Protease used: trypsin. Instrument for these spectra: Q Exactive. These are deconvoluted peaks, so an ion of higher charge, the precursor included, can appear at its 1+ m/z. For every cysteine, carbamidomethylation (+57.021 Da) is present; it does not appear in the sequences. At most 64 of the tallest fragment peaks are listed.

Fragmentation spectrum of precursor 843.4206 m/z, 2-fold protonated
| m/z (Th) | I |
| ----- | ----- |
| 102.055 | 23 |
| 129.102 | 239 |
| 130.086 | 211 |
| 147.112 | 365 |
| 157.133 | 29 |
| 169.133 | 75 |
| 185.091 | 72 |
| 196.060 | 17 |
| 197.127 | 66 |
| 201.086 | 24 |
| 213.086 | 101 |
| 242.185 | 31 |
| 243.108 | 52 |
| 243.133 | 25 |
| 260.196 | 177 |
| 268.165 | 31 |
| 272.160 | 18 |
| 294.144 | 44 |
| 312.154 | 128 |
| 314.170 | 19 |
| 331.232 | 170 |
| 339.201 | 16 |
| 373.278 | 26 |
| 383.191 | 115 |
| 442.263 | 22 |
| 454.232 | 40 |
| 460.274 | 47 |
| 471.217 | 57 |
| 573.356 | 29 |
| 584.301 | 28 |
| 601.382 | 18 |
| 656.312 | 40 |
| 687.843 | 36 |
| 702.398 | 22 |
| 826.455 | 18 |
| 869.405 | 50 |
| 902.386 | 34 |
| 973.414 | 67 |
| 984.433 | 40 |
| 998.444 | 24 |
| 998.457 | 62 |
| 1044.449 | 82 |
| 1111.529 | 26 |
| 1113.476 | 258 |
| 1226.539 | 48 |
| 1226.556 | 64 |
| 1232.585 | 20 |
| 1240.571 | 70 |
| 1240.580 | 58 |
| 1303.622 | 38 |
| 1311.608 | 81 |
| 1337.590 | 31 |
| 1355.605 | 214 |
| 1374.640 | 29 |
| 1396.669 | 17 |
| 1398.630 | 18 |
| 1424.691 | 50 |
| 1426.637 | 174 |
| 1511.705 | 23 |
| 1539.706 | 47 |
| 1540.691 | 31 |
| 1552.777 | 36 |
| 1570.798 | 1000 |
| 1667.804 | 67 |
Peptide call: DPVAAGSRDDEIEALK (very strong, 99%)
Precursor error: -0.1 ppm; Explained intensity: 76%; Cleavages seen: 11 of 15; Observed mass: 1684.827 Da
Explained peaks: y15 1570.80, y1 147.11, b11 1113.48, y1-H2O 129.10, b13 1355.61, y1-NH3 130.09, y2 260.20, b14 1426.64, y3 331.23, b3 312.15, b4 383.19, b2 213.09, internal PV-CO 169.13, a2 185.09, internal PV 197.13, b12 1226.56, b9 869.41, y4 460.27, b3-H2O 294.14, b10 984.43, y15-H2O 1552.78, y13++ 687.84, internal PVA 268.17, b13-H2O 1337.59, y2-H2O 242.19, y5 573.36, internal EI 243.13, internal EA 201.09, imm(E) 102.06, y6 702.40, y4-H2O 442.26, internal IEA 314.17, internal PVAA 339.20